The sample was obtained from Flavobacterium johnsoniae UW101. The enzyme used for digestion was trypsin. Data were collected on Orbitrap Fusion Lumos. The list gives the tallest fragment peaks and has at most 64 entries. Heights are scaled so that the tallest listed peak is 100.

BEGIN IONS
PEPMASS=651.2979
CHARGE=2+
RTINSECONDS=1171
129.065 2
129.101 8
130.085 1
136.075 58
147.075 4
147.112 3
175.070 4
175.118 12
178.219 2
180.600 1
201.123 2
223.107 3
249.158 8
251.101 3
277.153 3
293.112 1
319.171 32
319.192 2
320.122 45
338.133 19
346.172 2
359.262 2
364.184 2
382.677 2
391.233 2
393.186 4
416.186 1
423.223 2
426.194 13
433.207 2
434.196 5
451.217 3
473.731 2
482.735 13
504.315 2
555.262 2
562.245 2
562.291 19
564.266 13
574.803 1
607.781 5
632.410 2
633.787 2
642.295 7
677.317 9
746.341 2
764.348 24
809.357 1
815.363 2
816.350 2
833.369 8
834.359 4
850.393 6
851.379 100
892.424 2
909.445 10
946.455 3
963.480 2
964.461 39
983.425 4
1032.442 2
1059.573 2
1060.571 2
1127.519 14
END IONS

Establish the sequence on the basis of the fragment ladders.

Given a precursor m/z of 651.2979 and a charge of 2+, the neutral mass equals 1300.581 Da.

Start at 19.018 (water plus a proton) and follow the y series from the C-terminus:
y1 175.118: +156.100 = R
y3 319.171: +144.053 = perhaps G + S (order unknown)
y4 434.196: +115.025 = D
y5 562.291: +128.095 = K
y6 677.317: +115.026 = maybe D
y7 764.348: +87.031 = S
y8 851.379: +87.031 = S
y9 964.461: +113.082 = L/I
y10 1127.519: +163.058 = Y
Taking the last y ion from MH+ leaves 174.07 = maybe S + S

Start at 1.007 (a proton) and follow the b series from the N-terminus:
b2 175.070: +174.063 = maybe S + S
b3 338.133: +163.063 = Y
b4 451.217: +113.084 = L/I
b? 983.425: +532.208 = a gap, left open
What is left from the last b ion to MH+ less water: 300.15 = a gap, left open

Sequence with mass gaps: [174.063]YLSS[115.026]KD[144.053]R. L stands for leucine or isoleucine, which have the same mass.

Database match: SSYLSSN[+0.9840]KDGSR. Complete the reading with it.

- SS: calculated 174.064, observed 174.063
- N[+0.9840]: calculated 115.027, observed 115.026
- GS: calculated 144.053, observed 144.053
The peptide's calculated mass is 1300.590 Da.

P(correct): 99%
Assignments: 136.075 immonium Y; 147.075 a2; 175.070 b2; 175.118 y1; 201.123 internal LS; 223.107 internal SY-CO; 249.158 internal YL-CO; 251.101 internal SY; 277.153 internal YL; 319.171 y3; 320.122 b3-H2O; 338.133 b3; 346.172 internal SYL-H2O; 364.184 internal SYL; 382.677 y7++; 416.186 y4-H2O; 423.223 a4; 426.194 y8++; 433.207 b4-H2O; 434.196 y4; 451.217 b4; 473.731 y9-H2O++; 482.735 y9++; 555.262 y10-H2O++; 562.291 y5; 564.266 y10++; 607.781 y11++; 642.295 prec-H2O++; 677.317 y6; 746.341 y7-H2O; 764.348 y7; 833.369 y8-H2O; 834.359 y8-NH3; 850.393 b8-H2O; 851.379 y8; 946.455 y9-H2O; 964.461 y9; 983.425 b9; 1127.519 y10